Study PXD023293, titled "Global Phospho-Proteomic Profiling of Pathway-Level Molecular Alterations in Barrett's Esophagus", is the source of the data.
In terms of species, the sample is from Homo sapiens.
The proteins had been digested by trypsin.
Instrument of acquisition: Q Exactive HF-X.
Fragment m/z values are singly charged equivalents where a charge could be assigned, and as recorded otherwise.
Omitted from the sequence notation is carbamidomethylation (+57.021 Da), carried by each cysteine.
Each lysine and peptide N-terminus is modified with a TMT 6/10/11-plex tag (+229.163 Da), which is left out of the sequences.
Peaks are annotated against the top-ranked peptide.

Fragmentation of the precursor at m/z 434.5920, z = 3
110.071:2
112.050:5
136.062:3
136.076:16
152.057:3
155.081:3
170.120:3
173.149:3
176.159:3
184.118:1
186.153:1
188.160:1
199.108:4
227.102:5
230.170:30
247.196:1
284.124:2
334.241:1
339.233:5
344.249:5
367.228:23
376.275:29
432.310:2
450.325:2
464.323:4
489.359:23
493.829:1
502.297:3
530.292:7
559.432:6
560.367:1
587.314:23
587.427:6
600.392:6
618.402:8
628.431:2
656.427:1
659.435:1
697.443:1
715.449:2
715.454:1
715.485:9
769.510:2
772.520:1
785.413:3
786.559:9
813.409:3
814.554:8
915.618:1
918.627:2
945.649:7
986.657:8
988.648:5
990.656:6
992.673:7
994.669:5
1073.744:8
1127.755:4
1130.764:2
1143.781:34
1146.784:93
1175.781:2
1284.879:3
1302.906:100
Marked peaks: y1 +K = 376.275 | y2 +I = 489.359 | y3 +E = 618.402 | y4 +P = 715.454 | b1 +H = 367.228 | b1^2 = 184.118 | b2 +Y = 530.292 | b3 +G = 587.314 | b5 +PE = 813.409 | y3-H2O = 600.392 | y4-H2O = 697.443 | a1 = 339.233 | a2 = 502.297 | a5 = 785.413 | int GPE = 284.124 | imm. H = 110.071 | imm. Y = 136.076 | intact tag = 230.170
Candidate: HYGPEIK
Conf.: 99%
Lower-ranked matches: -
Chemical formula: C55[13C]8H98N12[15N]2O15
Matched intensity: 33%
Cleavages seen: 6 of 6
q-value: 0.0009
From protein: Dedicator of cytokinesis protein 9 (DOCK9, Q9BZ29)
Protein's organism: Homo sapiens